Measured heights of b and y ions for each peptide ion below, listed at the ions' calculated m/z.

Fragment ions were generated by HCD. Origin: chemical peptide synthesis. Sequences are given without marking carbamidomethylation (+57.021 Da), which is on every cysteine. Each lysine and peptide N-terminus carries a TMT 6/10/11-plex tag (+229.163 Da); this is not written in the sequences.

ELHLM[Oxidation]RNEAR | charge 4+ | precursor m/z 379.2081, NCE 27
    mz=175.1190; abundance=11; ann=y1
    mz=246.1561; abundance=26; ann=y2
    mz=305.1815; abundance=48; ann=b3^2
    mz=323.1750; abundance=5; ann=y5^2
    mz=348.1785; abundance=15; ann=y8^3
    mz=359.2128; abundance=100; ann=b1
    mz=361.7236; abundance=5; ann=b4^2
    mz=375.1987; abundance=27; ann=y3
    mz=380.5446; abundance=3; ann=b7^3
    mz=385.8732; abundance=18; ann=y9^3
    mz=396.6927; abundance=18; ann=y6^2
    mz=423.5588; abundance=5; ann=b8^3
    mz=453.2347; abundance=63; ann=y7^2
    mz=472.2969; abundance=87; ann=b2
    mz=489.2416; abundance=5; ann=y4
    mz=521.7642; abundance=6; ann=y8^2
    mz=578.3062; abundance=2; ann=y9^2
    mz=609.3558; abundance=16; ann=b3

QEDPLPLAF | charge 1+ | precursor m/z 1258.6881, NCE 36
    mz=358.2288; abundance=17; ann=b1
    mz=447.2602; abundance=4; ann=y4
    mz=487.2714; abundance=21; ann=b2
    mz=602.2983; abundance=100; ann=b3
    mz=699.3511; abundance=24; ann=b4
    mz=812.4351; abundance=21; ann=b5
    mz=909.4879; abundance=2; ann=b6
    mz=1022.5720; abundance=5; ann=b7
    mz=1093.6091; abundance=2; ann=b8

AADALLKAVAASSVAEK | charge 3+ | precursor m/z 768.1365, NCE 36
    mz=301.2073; abundance=18; ann=b1
    mz=372.2444; abundance=9; ann=b2
    mz=376.2757; abundance=45; ann=y1
    mz=487.2714; abundance=73; ann=b3
    mz=505.3183; abundance=27; ann=y2
    mz=558.3085; abundance=18; ann=b4
    mz=571.3709; abundance=64; ann=b7^2
    mz=576.3555; abundance=45; ann=y3
    mz=606.8895; abundance=91; ann=b8^2
    mz=656.4236; abundance=100; ann=b9^2
    mz=671.3926; abundance=27; ann=b5
    mz=675.4238; abundance=18; ann=y4
    mz=691.9422; abundance=73; ann=b10^2
    mz=727.4608; abundance=45; ann=b11^2
    mz=759.9664; abundance=18; ann=y11^2
    mz=762.4559; abundance=55; ann=y5
    mz=770.9768; abundance=27; ann=b12^2
    mz=784.4766; abundance=18; ann=b6
    mz=814.4928; abundance=27; ann=b13^2
    mz=816.5084; abundance=9; ann=y12^2
    mz=849.4879; abundance=45; ann=y6
    mz=864.0270; abundance=9; ann=b14^2
    mz=873.0505; abundance=9; ann=y13^2
    mz=899.5456; abundance=18; ann=b15^2
    mz=908.5690; abundance=55; ann=y14^2
    mz=920.5250; abundance=45; ann=y7
    mz=964.0668; abundance=18; ann=b16^2
    mz=966.0825; abundance=9; ann=y15^2
    mz=991.5621; abundance=73; ann=y8
    mz=1001.6011; abundance=18; ann=y16^2
    mz=1090.6306; abundance=27; ann=y9
    mz=1161.6677; abundance=27; ann=y10

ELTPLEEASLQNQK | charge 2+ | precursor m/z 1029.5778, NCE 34
    mz=359.2128; abundance=44; ann=b1
    mz=376.2757; abundance=22; ann=y1
    mz=472.2969; abundance=59; ann=b2
    mz=504.3343; abundance=15; ann=y2
    mz=573.3445; abundance=100; ann=b3
    mz=618.3773; abundance=24; ann=y3
    mz=743.4092; abundance=2; ann=y11^2
    mz=746.4358; abundance=17; ann=y4
    mz=783.4814; abundance=10; ann=b5
    mz=859.5199; abundance=10; ann=y5
    mz=912.5240; abundance=15; ann=b6
    mz=946.5519; abundance=20; ann=y6
    mz=1017.5891; abundance=15; ann=y7
    mz=1041.5665; abundance=12; ann=b7
    mz=1112.6036; abundance=7; ann=b8
    mz=1146.6316; abundance=12; ann=y8
    mz=1199.6357; abundance=10; ann=b9
    mz=1275.6742; abundance=7; ann=y9
    mz=1312.7197; abundance=5; ann=b10
    mz=1440.7783; abundance=2; ann=b11
    mz=1485.8110; abundance=44; ann=y11
    mz=1586.8588; abundance=5; ann=y12
    mz=1699.9427; abundance=2; ann=y13

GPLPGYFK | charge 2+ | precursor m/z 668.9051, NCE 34
    mz=287.1917; abundance=33; ann=b1
    mz=376.2757; abundance=19; ann=y1
    mz=384.2444; abundance=6; ann=b2
    mz=420.7445; abundance=12; ann=y5^2
    mz=497.3285; abundance=57; ann=b3
    mz=523.3442; abundance=18; ann=y2
    mz=651.4027; abundance=3; ann=b5
    mz=686.4075; abundance=8; ann=y3
    mz=743.4290; abundance=9; ann=y4
    mz=814.4661; abundance=10; ann=b6
    mz=840.4817; abundance=100; ann=y5
    mz=953.5658; abundance=4; ann=y6
    mz=961.5345; abundance=8; ann=b7
    mz=1050.6185; abundance=17; ann=y7